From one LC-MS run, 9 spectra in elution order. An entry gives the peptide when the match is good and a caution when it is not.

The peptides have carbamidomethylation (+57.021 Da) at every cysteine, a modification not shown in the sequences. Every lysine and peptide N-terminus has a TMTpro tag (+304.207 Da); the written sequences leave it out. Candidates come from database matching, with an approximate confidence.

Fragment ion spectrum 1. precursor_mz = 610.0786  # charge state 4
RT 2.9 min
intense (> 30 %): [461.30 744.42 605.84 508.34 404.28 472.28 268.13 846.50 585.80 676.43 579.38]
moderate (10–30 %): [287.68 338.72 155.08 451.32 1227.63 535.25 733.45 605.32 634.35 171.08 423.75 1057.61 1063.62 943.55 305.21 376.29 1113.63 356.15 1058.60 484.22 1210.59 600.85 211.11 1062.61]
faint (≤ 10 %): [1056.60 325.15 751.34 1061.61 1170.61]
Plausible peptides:
#1 VGP[Oxidation]P[Oxidation]GPSGNAGPP[Oxidation]GPP[Oxidation]GPAGK [favoured]
Peaks accounted for: 155.08 = int(GP), 171.08 = int(GP[Oxidation]), 211.11 = int(PP[Oxidation]), 268.13 = int(P[Oxidation]GP), 305.21 = whole tag, 325.15 = int(GPP[Oxidation]G), 338.72 = y4^2, 356.15 = int(PSGN), 376.29 = a1, 404.28 = b1, 423.75 = y6^2, 451.32 = y1, 461.30 = b2, 472.28 = y7^2, 508.34 = y2, 535.25 = int(PP[Oxidation]GPP[Oxidation]G), 579.38 = y3, 605.84 = y10^2, 634.35 = y11^2, 676.43 = y4, 733.45 = y5, 744.42 = b5, 846.50 = y6, 943.55 = y7, 1170.61 = b10, 1210.59 = b11-17, 1227.63 = b11

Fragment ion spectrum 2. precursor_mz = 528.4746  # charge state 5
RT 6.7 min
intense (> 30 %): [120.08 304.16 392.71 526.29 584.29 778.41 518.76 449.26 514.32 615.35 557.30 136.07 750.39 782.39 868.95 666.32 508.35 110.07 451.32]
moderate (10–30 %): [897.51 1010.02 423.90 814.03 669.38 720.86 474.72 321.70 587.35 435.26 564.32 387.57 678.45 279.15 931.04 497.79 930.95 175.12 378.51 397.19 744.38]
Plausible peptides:
#1 DHINLPGFSGQNPLRGPNDER as its M+1 isotope [probable]
Modifications: only the fixed ones; Elemental formula: C107[13C]7H178N34[15N]2O36; Theoretical neutral mass: 2636.3380 Da; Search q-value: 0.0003; Species: Homo sapiens
Peaks accounted for: 110.07 = imm H, 120.08 = imm F, 175.12 = y1, 279.15 = b2^2, 304.16 = y2, 392.71 = b4^2, 449.26 = b5^2, 497.79 = b6^2, 518.76 = y9-17^2, 526.29 = b7^2, 557.30 = b2, 584.29 = y10^2, 897.51 = b5

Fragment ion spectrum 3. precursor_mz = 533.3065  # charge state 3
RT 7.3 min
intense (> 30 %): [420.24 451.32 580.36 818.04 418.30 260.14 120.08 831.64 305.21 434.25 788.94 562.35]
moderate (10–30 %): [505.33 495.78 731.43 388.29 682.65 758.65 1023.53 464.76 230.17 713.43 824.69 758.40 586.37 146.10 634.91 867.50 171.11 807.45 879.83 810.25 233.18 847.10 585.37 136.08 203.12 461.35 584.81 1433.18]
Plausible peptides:
#1 LDPTGT[Dehydrated]FEK [favoured]
Peaks accounted for: 120.08 = imm F, 305.21 = whole tag, 418.30 = b1, 434.25 = y5^2, 451.32 = y1, 505.33 = a2, 562.35 = y2-18, 580.36 = y2, 731.43 = b4, 867.50 = y5

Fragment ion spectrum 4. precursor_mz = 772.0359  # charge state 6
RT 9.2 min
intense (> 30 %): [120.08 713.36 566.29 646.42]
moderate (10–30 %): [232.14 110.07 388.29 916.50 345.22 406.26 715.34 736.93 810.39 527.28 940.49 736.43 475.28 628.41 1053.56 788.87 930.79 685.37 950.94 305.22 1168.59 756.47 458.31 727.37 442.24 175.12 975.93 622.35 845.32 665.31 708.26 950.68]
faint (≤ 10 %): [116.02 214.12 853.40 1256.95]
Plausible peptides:
#1 TCFLGGVKPEGHGDDHEMVNMEFTCDHCQGLIIGR as its M+2 isotope [secure]
Modifications: only the fixed ones; Elemental formula: C184[13C]14H308N52[15N]4O61S5; Theoretical neutral mass: 4624.1675 Da; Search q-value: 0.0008; Species: Homo sapiens
Peaks accounted for: 110.07 = imm H, 120.08 = imm F, 175.12 = y1, 214.12 = int(VN), 232.14 = y2, 305.22 = whole tag, 345.22 = y3, 406.26 = b1, 458.31 = y4, 527.28 = y9^2, 566.29 = b2, 628.41 = y6, 646.42 = int(GGVK), 685.37 = a3, 713.36 = b3, 715.34 = y12^2, 736.43 = b8^2, 736.93 = b8^2 isotope, 756.47 = y7, 788.87 = y13^2, 853.40 = y14^2, 916.50 = y8, 940.49 = b6, 975.93 = y16^2, 1053.56 = y9, 1168.59 = y10

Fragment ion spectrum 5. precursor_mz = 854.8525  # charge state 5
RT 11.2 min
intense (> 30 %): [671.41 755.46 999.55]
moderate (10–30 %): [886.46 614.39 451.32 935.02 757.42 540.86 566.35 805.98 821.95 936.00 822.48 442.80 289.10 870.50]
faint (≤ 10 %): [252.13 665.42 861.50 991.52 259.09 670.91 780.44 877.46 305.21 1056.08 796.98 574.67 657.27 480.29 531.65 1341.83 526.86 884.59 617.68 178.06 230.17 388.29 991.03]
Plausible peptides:
#1 KFPVFNPATEEELCQVEEGDKEDVDK as its M+1 isotope [secure]
Modifications: only the fixed ones; Elemental formula: C164[13C]28H302N36[15N]8O61S; Theoretical neutral mass: 4268.2305 Da; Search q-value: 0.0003; Species: Homo sapiens
Peaks accounted for: 259.09 = int(EE), 289.10 = int(CQ), 305.21 = whole tag, 442.80 = b2^2, 451.32 = y1, 540.86 = b4^2, 566.35 = y2, 614.39 = b5^2, 657.27 = int(PATEEE), 665.42 = y3, 671.41 = b6^2, 755.46 = b8^2, 757.42 = y8^2, 780.44 = y4, 796.98 = b9-18^2, 805.98 = b9^2, 821.95 = y9^2, 861.50 = b10-18^2, 870.50 = b10^2, 877.46 = y10-18^2, 884.59 = b2, 886.46 = y10^2, 935.02 = b11^2, 936.00 = y11^2, 991.03 = b12-17^2, 991.52 = y12-17^2, 999.55 = b12^2, 1056.08 = b13^2, 1341.83 = b6

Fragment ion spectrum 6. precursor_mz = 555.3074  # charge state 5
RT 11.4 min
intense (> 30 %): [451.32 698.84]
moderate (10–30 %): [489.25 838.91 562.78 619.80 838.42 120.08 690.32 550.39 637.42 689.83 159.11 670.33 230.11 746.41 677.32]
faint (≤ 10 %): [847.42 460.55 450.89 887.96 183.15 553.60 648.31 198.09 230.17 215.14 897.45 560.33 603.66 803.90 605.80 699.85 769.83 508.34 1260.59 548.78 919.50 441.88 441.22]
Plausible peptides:
#1 REEEEFNTGPLSVLTQSVK as its M+1 isotope [secure]
Modifications: only the fixed ones; Elemental formula: C109[13C]14H201N27[15N]4O40; Theoretical neutral mass: 2770.4998 Da; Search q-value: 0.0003; Species: Homo sapiens
Peaks accounted for: 120.08 = imm F, 215.14 = int(LT), 230.11 = int(TQ), 451.32 = y1, 489.25 = b5^2, 550.39 = y2, 562.78 = b6^2, 619.80 = b7^2, 637.42 = y3, 670.33 = b8^2, 689.83 = b9-18^2, 690.32 = b9-17^2, 698.84 = b9^2, 803.90 = b11^2, 838.42 = b12-18^2, 838.91 = b12-17^2, 847.42 = b12^2

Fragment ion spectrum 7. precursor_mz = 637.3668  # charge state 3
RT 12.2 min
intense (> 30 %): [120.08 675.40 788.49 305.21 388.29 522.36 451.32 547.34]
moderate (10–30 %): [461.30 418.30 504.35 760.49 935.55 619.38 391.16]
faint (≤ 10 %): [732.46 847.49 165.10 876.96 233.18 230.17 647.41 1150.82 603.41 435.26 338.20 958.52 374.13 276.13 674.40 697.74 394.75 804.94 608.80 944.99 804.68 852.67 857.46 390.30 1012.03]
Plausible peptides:
#1 LEQLFQDE[Dehydrated]VAK [uncertain]
#2 LEQLFQD[Dehydrated]EVAK [outside chance]
Peaks accounted for (best match): 120.08 = imm F, 276.13 = int(FQ), 305.21 = whole tag, 390.30 = a1, 391.16 = int(FQD), 418.30 = b1, 451.32 = y1, 504.35 = y2-18, 522.36 = y2, 547.34 = b2, 603.41 = y3-18, 647.41 = a3, 675.40 = b3, 732.46 = y4, 760.49 = a4, 788.49 = b4, 847.49 = y5, 935.55 = b5, 958.52 = y6-17

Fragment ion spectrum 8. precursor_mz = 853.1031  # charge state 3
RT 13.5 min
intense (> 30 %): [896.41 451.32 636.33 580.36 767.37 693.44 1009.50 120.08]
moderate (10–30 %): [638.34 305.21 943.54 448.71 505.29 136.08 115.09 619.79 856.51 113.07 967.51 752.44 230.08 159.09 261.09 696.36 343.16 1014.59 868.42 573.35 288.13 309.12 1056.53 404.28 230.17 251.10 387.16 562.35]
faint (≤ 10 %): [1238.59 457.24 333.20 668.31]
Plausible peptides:
#1 AEMMELN[Deamidated]DRFASYIEK as its M+1 isotope [favoured]
#2 AEMMELNDRFASYIEK as its M+2 isotope [outside chance]
Species: Homo sapiens
Peaks accounted for (best match): 120.08 = imm F, 136.08 = imm Y, 251.10 = int(SY), 261.09 = int(EM), 305.21 = whole tag, 387.16 = int(N[Deamidated]DR), 451.32 = y1, 505.29 = b2, 562.35 = y2-18, 580.36 = y2, 636.33 = b3, 693.44 = y3, 767.37 = b4, 856.51 = y4, 868.42 = a5, 896.41 = b5, 943.54 = y5, 1009.50 = b6, 1014.59 = y6

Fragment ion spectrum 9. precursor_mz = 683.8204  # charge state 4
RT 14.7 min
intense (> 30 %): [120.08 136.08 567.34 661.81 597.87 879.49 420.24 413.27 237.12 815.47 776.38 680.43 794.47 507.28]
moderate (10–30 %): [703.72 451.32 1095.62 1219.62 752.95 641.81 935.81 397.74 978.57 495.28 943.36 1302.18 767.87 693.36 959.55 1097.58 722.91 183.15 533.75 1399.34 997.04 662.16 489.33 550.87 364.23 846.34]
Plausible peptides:
#1 VYINYYDMNAAN[Deamidated]VGWNNSTFA [outside chance]
#2 VYINYYDMNAANVGWNN[Deamidated]STFA [outside chance]
#3 VYINYYDMNAANVGWN[Deamidated]NSTFA [outside chance]
#4 VYINYYDMN[Deamidated]AANVGWNNSTFA [outside chance]
Peaks accounted for (best match): 120.08 = imm F, 136.08 = imm Y, 237.12 = y2, 567.34 = b2, 680.43 = b3, 794.47 = b4

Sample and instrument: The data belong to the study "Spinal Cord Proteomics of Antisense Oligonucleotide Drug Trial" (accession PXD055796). Taxon: Homo sapiens. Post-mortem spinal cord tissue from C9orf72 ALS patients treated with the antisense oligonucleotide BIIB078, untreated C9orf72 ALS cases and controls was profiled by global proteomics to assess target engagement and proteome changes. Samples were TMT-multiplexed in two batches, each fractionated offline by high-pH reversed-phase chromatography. Conditions of this sample: run type: fraction series; material: spinal cord tissue; extract: high-pH reversed-phase peptide fraction; fraction: 87. Enzyme used for proteolysis: trypsin. Tandem mass spectra were obtained on Orbitrap Astral by means of HCD fragmentation.